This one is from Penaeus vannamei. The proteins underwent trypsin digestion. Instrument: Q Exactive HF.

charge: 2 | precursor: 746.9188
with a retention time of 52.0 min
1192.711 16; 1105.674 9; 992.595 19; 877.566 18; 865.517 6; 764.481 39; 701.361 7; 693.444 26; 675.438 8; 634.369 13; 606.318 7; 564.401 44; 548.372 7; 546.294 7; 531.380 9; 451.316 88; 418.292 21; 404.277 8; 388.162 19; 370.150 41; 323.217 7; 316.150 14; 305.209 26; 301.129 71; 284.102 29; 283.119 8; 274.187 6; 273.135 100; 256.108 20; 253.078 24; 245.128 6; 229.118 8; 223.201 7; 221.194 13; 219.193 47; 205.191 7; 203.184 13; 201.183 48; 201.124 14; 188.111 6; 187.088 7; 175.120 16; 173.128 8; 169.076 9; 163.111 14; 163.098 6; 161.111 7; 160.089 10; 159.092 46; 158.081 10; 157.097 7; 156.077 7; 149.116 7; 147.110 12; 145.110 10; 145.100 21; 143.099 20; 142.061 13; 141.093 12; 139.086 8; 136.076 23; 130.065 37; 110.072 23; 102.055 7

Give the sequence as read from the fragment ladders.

In neutral form, the 2+ precursor at m/z 746.9188 has a mass of 1491.823 Da.

y ladder, read from the C-terminal end, beginning with water plus a proton (19.018):
y1 451.316: +432.298 = K(+304.21)
y2 564.401: +113.085 = L/I
y3 693.444: +129.043 = E
y4 764.481: +71.037 = A
y5 877.566: +113.085 = L/I
y6 992.595: +115.029 = D
y7 1105.674: +113.079 = L/I
y8 1192.711: +87.037 = S
From the last y ion to the whole peptide (MH+): 300.12 = possibly H + Y, or N + W

For the b series, read from the N-terminus and start from a proton (1.007):
b2 301.129: +300.122 = possibly H + Y, or N + W
b3 388.162: +87.033 = S

Together the steps give [300.122 Da]SLDLAELK[+304.2054], with each open stretch written as its mass. Any L could be I.

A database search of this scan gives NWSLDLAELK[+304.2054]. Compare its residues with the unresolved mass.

Gap 300.122 -> NW (300.122)
Whole peptide: calculated 1491.824 Da, measured 1491.823.

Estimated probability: 99%
Peaks accounted for: 102.055 imm(E); 159.092 imm(W); 173.128 SL-CO internal; 201.124 SL internal; 229.118 LD internal; 273.135 a2; 283.119 b2-H2O; 284.102 b2-NH3; 301.129 b2; 316.150 SLD internal; 370.150 b3-H2O; 388.162 b3; 451.316 y1; 564.401 y2; 675.438 y3-H2O; 693.444 y3; 764.481 y4; 877.566 y5; 992.595 y6; 1105.674 y7; 1192.711 y8